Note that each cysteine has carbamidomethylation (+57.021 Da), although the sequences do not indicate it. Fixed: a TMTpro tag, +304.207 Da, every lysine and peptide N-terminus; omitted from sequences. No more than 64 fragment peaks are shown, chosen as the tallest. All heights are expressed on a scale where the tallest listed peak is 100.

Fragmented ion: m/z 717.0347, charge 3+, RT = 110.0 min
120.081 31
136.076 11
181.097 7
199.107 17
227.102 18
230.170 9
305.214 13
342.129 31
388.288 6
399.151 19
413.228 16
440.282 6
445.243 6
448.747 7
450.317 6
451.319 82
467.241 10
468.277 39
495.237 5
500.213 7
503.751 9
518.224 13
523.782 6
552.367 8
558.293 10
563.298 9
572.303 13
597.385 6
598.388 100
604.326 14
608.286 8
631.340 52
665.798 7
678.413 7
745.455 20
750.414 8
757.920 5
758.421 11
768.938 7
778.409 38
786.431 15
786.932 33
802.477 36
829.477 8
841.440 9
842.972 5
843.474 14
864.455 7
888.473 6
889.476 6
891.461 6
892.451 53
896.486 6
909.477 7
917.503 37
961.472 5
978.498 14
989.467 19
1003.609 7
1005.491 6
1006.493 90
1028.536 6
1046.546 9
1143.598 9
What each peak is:
120.081: Imm-F
136.076: Imm-Y
199.107: int PE-CO
227.102: int PE
305.214: whole tag
342.129: int PED
399.151: int PEDG
440.282: a1
451.319: y1
468.277: b1
523.782: y6^2+
563.298: y7-H2O^2+
572.303: y7^2+
598.388: y2
631.340: b2
745.455: y3
750.414: a3
778.409: b3
802.477: y4
864.455: a4
892.451: b4
917.503: y5
978.498: a5
989.467: b5-NH3
1006.493: b5
1028.536: y6-H2O
1046.546: y6
1143.598: y7
Peptide call: YYFNNPEDGFFK 99%
Formula: C91[13C]14H143N17[15N]4O27
Calculated monoisotopic mass: 2148.0813 Da
Precursor mass error: +0.4 ppm
Bond coverage: 11 of 11
Taxon: Homo sapiens
Neutral mass: 2148.082 Da
Residues whose order the peaks leave open: none

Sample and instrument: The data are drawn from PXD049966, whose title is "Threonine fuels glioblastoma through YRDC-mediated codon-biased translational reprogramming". Sample organism: Homo sapiens. Experimental condition: strain: GSC456; material: glioblastoma stem cells; health: glioblastoma; fraction: 04. Proteolysis: trypsin. The mass spectrometer used was Orbitrap Fusion Lumos, with HCD as the fragmentation method.